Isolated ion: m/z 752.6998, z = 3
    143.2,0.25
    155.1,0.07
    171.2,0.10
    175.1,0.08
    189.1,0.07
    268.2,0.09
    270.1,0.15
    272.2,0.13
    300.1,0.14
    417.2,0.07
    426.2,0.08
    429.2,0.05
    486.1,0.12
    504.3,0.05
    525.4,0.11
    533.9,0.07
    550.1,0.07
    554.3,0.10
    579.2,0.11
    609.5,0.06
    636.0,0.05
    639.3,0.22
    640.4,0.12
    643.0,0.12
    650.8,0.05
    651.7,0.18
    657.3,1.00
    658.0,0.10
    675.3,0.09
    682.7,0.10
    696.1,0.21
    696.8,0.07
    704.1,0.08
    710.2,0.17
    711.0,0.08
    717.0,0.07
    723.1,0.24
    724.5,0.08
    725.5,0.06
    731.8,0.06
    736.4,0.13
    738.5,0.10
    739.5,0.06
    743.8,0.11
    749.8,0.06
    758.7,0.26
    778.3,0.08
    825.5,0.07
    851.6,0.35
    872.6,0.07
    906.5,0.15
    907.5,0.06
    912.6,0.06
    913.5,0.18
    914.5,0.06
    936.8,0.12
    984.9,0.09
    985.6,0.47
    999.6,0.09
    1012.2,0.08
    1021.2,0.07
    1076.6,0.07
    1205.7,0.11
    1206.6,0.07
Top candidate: STVPGLWAC(+57.02)GEVSSTGLHGANR, probability 0.99
PTMs: carbamidomethylation on C9 | Formula: C95H150N30O32S | Share of listed intensity explained: 41% | Bonds covered: 15 of 21 | Residues whose order the peaks leave open: S1-T2, G5-L6, G10-E11, G16-L17, G19-N21
Explained peaks:
657.3: y19+++
851.6: y16++
758.7: y15++
723.1: y14++
270.1: b3-H2O
272.2: y2-NH3
936.8: y18++
643.0: y13++
171.2: b2-H2O
554.3: y5
999.6: y10
984.9: y19++ or b20++
175.1: y1
724.5: y7
189.1: b2
550.1: y11++
417.2: y4
825.5: y8
912.6: y9
429.2: y13+++

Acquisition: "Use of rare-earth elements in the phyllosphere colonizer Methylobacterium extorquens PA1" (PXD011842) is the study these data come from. The origin of the sample is Methylorubrum extorquens PA1. Sample conditions: strain: PA1; material: bacterial cells. Proteins were cut into peptides with trypsin. Fragment spectra were generated by HCD and measured on Orbitrap Fusion. Low-resolution MS/MS; allow 0.5 m/z on fragment masses.